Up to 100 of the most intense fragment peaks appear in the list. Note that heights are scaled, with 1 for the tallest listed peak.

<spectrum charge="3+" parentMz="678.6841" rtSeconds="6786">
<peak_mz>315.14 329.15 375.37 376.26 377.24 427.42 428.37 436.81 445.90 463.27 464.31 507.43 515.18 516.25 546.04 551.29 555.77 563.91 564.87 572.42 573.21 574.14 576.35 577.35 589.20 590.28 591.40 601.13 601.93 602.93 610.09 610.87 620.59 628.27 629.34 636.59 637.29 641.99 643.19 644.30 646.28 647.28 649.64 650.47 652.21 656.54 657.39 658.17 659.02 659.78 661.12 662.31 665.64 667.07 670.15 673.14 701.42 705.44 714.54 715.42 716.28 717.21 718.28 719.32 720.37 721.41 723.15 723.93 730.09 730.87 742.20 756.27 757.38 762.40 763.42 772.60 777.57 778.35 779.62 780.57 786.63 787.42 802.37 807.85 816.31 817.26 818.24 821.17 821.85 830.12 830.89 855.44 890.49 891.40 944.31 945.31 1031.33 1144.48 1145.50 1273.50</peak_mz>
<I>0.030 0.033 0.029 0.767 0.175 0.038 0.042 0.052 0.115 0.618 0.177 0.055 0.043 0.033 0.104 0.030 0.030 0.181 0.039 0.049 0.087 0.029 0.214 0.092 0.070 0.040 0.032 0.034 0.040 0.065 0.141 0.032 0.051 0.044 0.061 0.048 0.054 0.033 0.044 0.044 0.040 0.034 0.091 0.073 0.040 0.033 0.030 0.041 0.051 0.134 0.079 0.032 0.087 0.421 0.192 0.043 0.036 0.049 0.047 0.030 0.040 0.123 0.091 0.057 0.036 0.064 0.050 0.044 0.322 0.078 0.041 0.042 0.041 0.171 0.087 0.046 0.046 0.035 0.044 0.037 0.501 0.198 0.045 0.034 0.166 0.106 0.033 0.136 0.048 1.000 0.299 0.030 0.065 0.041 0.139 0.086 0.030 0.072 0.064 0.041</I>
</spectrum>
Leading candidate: QAEMEGAVQSIQGELSK(+229.16), probability 99%
Modifications: a TMT 6/10/11-plex tag on K17
Error: +0.1 ppm
Bond coverage: 13 of 16
Protein's organism: Homo sapiens
Order not fixed by the main ion series: Q1-E3, M4-E5
What each peak is: 329.15 is b3, 376.26 is y1, 377.24 is y1 M+1, 445.90 is y6++, 463.27 is y2, 464.31 is y2 M+1, 546.04 is y8++, 563.91 is b11-H2O++, 573.21 is b11++, 576.35 is y3, 577.35 is y3 M+1, 589.20 is b5, 610.09 is y9++, 646.28 is b6, 659.78 is y10++, 665.64 is b13++, 705.44 is y4, 717.21 is b7, 730.09 is b14++, 762.40 is y5, 763.42 is y5 M+1, 786.63 is b15++, 816.31 is b8, 817.26 is b8 M+1, 830.12 is b16++, 890.49 is y6, 891.40 is y6 M+1, 944.31 is b9, 945.31 is b9 M+1, 1031.33 is b10, 1144.48 is b11, 1145.50 is b11 M+1

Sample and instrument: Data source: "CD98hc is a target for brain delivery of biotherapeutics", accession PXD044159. The origin of the sample is Homo sapiens. For digestion, trypsin was used. Fragmentation by CID; spectra measured on Orbitrap Fusion. The fragment scans are low resolution (about ±0.5 m/z).